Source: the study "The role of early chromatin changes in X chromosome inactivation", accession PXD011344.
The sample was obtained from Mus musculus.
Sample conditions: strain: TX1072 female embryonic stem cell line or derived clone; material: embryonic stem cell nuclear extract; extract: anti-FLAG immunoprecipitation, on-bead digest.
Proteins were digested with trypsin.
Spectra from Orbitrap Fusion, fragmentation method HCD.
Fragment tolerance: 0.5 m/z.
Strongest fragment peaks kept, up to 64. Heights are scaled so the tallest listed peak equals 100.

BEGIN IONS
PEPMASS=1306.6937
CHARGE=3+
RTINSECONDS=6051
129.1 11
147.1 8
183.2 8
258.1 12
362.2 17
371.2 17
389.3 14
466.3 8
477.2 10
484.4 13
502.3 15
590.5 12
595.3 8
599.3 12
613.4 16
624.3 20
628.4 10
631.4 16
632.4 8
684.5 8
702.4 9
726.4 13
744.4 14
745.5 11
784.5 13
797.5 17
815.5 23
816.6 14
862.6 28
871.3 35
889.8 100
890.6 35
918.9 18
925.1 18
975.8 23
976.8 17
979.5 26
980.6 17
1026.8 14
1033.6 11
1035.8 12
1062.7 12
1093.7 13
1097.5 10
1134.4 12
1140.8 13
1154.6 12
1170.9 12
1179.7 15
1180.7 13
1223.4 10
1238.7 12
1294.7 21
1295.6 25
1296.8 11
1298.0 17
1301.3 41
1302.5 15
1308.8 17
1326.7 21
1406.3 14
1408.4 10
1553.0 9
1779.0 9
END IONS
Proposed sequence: STSLLELAPKPTSSINTIDTAPLSSVDSLINKFDSQK (prob. 0.99)
Mods: none; Chemical formula: C171H285N43O61; Mass error: +1.8 ppm; Backbone bonds with an ion: 18 of 36; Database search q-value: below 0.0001; Protein match: Cingulin (Cgn, P59242); Location: 147-183; Taxon: Mus musculus; Measured neutral mass: 3917.059 Da; Order taken from the database: S1-L4, P9-T12, S13-T17, I18-D19, P22-L23, S24-V26, S28-L29, I30-K32, S35-Q36
Peak assignments:
129.1 → y1-18
147.1 → y1
258.1 → b3-18 or y2-17
362.2 → y3
371.2 → b4-18
389.3 → b4
477.2 → y4
484.4 → b5-18
502.3 → b5
590.5 → y10^2
613.4 → b6-18
624.3 → y5
631.4 → b6
632.4 → b6 isotope
726.4 → b7-18
744.4 → b7
784.5 → y14^2
797.5 → b8-18
815.5 → b8
816.6 → b8 isotope
871.3 → b17^2
889.8 → y16^2
925.1 → y17^2
975.8 → y18^2
979.5 → y8
980.6 → y8 isotope
1026.8 → b20-18^2
1035.8 → b20^2
1179.7 → y10
1180.7 → y10 isotope
1238.7 → b12
1294.7 → y11
1308.8 → b13-17
1779.0 → b34^2